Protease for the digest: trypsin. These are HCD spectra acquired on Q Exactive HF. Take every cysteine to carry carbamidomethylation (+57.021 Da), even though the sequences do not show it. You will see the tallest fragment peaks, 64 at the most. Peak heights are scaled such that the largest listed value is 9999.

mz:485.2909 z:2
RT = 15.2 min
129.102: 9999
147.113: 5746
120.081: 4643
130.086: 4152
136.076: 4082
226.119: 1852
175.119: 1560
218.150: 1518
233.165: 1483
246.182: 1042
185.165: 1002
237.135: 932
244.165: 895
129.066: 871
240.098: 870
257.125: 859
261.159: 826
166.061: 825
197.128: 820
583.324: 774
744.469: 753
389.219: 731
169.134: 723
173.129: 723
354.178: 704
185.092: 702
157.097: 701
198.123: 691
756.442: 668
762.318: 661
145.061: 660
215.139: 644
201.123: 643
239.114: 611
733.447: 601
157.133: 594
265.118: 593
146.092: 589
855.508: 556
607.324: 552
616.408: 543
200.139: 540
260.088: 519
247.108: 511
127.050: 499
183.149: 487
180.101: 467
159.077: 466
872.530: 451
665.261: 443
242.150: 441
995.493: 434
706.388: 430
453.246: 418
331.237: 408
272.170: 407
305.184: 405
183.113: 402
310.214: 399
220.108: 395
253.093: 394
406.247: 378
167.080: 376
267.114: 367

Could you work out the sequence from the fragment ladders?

The precursor sits at m/z 485.2909 with charge 2+, so the neutral mass is 968.567 Da.

y series, C-terminal residue first, counted from water plus a proton (19.018):
y1 147.113: +128.095 = K
y2 246.182: +99.069 = V
y 616.408: +370.226 = a stretch of undetermined residues
y 744.469: +128.061 = Q
y 872.530: +128.061 = Q
Between the last y ion and the whole peptide (MH+): 97.04 = P

Series: b; read from: N-terminus; start: a proton (1.007):
b2 226.119: +225.112 = a mass that would fit P + Q
b3 354.178: +128.059 = Q
b4 453.246: +99.068 = V

The complement of y 246.182 lies 271.15 from b 453.246: a stretch of undetermined residues

Result: PQQV[271.15]VK, incomplete where a mass is shown.

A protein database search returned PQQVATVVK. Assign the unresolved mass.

271.15 = ATV (calculated 271.153)
Peptide mass: 968.565 Da (calculated).

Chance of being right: 99%
Assigned peaks: 129.102 y1-H2O | 147.113 y1 | 130.086 y1-NH3 | 226.119 b2 | 246.182 y2 | 744.469 y7 | 354.178 b3 | 198.123 a2 | 215.139 y4-NH3++ | 855.508 y8-NH3 | 607.324 b6-H2O | 616.408 y6 | 872.530 y8 | 706.388 b7-H2O | 453.246 b4